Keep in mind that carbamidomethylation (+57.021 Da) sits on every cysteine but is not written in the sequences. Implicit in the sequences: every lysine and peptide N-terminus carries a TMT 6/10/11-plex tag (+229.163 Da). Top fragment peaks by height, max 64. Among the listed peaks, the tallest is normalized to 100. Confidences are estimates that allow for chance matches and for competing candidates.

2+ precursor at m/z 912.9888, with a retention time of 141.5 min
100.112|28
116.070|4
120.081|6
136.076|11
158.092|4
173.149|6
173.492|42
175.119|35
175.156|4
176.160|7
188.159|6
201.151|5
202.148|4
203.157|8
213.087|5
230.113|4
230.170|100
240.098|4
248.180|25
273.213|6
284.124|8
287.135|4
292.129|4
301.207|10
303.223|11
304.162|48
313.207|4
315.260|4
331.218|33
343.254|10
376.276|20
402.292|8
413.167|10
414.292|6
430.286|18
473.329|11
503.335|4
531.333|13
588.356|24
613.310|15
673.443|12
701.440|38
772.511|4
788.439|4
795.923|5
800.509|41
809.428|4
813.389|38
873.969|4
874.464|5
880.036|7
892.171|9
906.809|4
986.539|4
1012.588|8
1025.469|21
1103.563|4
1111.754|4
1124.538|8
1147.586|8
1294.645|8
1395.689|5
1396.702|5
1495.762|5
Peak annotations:
* 175.119 = y1
* 613.310 = y4
* 813.389 = y6
* 1025.469 = y8
* 1124.538 = y9
* 1294.645 = y11
* 1395.689 = y12
* 331.218 = b1
* 430.286 = b2
* 531.333 = b3
* 588.356 = b4
* 701.440 = b5
* 800.509 = b6
* 1012.588 = b8
* 158.092 = y1-NH3
* 303.223 = a1
* 402.292 = a2
* 503.335 = a3
* 673.443 = a5
* 772.511 = a6
* 213.087 = internal-PD
* 284.124 = internal-PDA
* 292.129 = internal-YQ
* 413.167 = internal-PDAE
* 120.081 = imm F
* 136.076 = imm Y
* 230.170 = tag ion
* 1396.702 = y12+i
Proposed peptide: TVTGLVPDAEYQFR
Match probability: 99%
Alternative assignments: n/a
PTMs: only the fixed ones; Calculated monoisotopic mass: 1823.9621 Da; Mass error: +0.5 ppm; Explained intensity: 60%; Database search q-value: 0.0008; Measured neutral mass: 1823.963 Da; Peptide ends: one end was not made by the enzyme; Stretches of unproven order: P7-D8, A9-E10, Y11-F13

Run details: Species sampled: Sus scrofa domesticus. Experimental condition: strain: Large White; material: myocardial tissue. Peptides were produced with trypsin as the protease. The peptide ions were fragmented by HCD; the mass spectrometer was Orbitrap Fusion.